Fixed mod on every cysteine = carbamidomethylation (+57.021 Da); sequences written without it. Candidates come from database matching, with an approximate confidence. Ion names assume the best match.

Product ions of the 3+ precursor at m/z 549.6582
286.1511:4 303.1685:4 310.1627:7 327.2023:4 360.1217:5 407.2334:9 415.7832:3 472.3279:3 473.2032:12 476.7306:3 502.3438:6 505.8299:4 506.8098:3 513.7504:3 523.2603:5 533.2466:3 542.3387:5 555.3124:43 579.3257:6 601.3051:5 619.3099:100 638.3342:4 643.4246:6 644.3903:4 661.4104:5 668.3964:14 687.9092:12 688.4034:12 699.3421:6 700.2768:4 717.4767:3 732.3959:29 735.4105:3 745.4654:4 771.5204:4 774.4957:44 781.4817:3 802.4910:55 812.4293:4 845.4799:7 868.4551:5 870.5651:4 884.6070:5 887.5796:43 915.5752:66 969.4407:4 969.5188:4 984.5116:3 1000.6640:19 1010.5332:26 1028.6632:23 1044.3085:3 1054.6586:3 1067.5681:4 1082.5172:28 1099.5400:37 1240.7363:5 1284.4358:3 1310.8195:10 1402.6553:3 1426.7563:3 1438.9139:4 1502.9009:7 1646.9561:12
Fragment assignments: 407.2334 (y3 +M(+15.99)LK), 619.3099 (y5 +PD), 310.1627 (y5²⁺), 732.3959 (y6 +L), 845.4799 (y7 +I), 687.9092 (y11²⁺), 1502.9009 (y12 +K), 542.3387 (b5), 802.4910 (b7 +FL), 915.5752 (b8 +I), 1028.6632 (b9 +L), 1240.7363 (b11 +PD), 555.3124 (y5-CH4SO), 601.3051 (y5-H2O), 668.3964 (y6-CH4SO), 781.4817 (y7-CH4SO), 1310.8195 (y11-CH4SO), 1438.9139 (y12-CH4SO), 505.8299 (b9-H2O²⁺), 774.4957 (a7), 887.5796 (a8), 1000.6640 (a9), 1646.9561 (precursor), 360.1217 (PDM(+15.99) internal), 473.2032 (LPDM(+15.99) internal)
Peptide call: GSKIRFLILPDM(+15.99)LK
Estimated probability: 99%
Elemental formula: C76H131N19O19S
Monoisotopic mass: 1645.9589 Da
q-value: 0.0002
Source protein: Small nuclear ribonucleoprotein Sm D3 (Snrpd3, P62320)
Protein positions: 65-78
Protein's organism: Mus musculus
Order not shown by the fragments: G1-S2, I4-R5, F6-L7, P10-D11, M12-K14

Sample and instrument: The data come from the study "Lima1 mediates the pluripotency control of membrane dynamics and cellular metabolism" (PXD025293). The material is from Mus musculus. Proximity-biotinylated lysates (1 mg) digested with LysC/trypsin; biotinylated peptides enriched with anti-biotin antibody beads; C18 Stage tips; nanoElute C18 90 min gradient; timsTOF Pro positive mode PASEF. The sample: treatment: proximity-dependent biotinylation of Lima1 interactors; extract: anti-biotin antibody enrichment of biotinylated peptides. Protein digestion was performed with trypsin. Instrument used: timsTOF Pro. The peak lists were processed by MaxQuant, which moves fragments of known charge to their 1+ m/z.